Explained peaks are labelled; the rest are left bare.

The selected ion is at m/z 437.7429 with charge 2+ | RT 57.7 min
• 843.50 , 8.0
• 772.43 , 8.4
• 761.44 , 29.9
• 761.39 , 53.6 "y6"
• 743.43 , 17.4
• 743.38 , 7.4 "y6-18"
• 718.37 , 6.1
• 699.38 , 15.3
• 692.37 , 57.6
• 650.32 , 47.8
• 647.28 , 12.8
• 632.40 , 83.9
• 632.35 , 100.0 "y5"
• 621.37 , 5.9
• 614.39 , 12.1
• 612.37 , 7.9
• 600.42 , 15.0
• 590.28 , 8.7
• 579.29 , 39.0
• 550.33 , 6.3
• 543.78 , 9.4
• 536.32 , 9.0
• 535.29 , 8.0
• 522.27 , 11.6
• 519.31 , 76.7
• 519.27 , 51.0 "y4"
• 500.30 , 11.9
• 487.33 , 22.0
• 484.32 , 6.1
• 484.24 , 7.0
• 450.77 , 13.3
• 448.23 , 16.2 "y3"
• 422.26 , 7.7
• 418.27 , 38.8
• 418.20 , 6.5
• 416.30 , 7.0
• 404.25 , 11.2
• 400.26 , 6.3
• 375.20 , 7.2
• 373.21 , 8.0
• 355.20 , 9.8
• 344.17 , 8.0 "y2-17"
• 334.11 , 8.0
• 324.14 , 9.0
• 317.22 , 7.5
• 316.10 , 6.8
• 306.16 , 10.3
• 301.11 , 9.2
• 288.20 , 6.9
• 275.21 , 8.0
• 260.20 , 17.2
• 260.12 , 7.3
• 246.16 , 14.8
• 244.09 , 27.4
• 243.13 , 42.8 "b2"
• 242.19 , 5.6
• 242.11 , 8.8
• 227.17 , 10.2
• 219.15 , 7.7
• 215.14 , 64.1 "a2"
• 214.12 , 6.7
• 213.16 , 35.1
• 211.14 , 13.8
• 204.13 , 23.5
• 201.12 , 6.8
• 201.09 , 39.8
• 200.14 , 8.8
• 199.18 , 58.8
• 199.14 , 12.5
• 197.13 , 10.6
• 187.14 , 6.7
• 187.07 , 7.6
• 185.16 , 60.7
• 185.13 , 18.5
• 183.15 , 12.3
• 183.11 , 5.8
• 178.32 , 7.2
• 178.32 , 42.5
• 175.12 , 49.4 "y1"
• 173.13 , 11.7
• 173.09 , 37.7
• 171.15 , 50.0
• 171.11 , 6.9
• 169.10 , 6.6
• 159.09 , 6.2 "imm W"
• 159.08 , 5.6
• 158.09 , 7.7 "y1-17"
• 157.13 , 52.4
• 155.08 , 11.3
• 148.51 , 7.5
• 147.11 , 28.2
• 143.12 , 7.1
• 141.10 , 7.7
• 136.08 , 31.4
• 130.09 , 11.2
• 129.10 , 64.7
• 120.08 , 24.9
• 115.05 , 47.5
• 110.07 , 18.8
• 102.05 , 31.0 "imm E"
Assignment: IEIASWR, 0.98
Matched intensity: 21% | Cleavages seen: 5 of 6 | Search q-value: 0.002 | Order not shown by the fragments: S5-W6

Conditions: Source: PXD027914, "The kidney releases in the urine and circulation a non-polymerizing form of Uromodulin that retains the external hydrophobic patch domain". The sample: organism: Homo sapiens; method: Orbitrap Fusion Lumos, trypsin digest, EThcD. Proteins were proteolysed with trypsin. Fragmented using HCD.